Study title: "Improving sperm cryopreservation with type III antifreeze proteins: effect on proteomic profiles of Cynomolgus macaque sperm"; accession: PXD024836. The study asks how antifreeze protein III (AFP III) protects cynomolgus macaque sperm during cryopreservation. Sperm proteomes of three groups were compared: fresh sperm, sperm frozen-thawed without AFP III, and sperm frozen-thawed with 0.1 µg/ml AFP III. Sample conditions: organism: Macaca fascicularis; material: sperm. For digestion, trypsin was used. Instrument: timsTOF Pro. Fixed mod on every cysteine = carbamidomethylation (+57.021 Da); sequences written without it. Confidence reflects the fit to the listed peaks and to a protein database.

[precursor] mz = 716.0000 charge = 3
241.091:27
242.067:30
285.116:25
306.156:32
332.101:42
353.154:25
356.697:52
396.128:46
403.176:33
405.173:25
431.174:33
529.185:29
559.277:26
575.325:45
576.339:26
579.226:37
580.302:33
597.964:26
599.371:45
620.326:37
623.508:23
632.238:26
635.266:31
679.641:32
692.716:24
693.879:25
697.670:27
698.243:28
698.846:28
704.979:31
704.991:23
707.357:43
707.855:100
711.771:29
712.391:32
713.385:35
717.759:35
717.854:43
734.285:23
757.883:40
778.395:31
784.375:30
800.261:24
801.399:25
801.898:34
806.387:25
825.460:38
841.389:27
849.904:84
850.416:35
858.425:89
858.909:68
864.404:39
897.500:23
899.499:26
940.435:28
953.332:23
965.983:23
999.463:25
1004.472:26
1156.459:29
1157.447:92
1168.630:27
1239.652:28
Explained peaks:
y2 306.16
b3 332.10
y6(2+) 356.70
b4 431.17
y5 575.33
y12(2+) 620.33
b6 632.24
y14-NH3(2+) 698.85
y14(2+) 707.36
y6 712.39
y15(2+) 757.88
y16(2+) 801.40
y16(2+)+i 801.90
y7 825.46
y17-NH3(2+) 849.90
y17(2+) 858.43
y11 1168.63
y12 1239.65
Ranking:
- GCNVNSTSSAGNTALHVAVMR 0.99
Theoretical neutral mass: 2145.0055 Da | Precursor error: -12.7 ppm | Intensity explained: 33% | Backbone bonds with an ion: 11 of 20 | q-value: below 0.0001 | Stretches of unproven order: G1-N3, G11-A14, V17-V19, M20-R21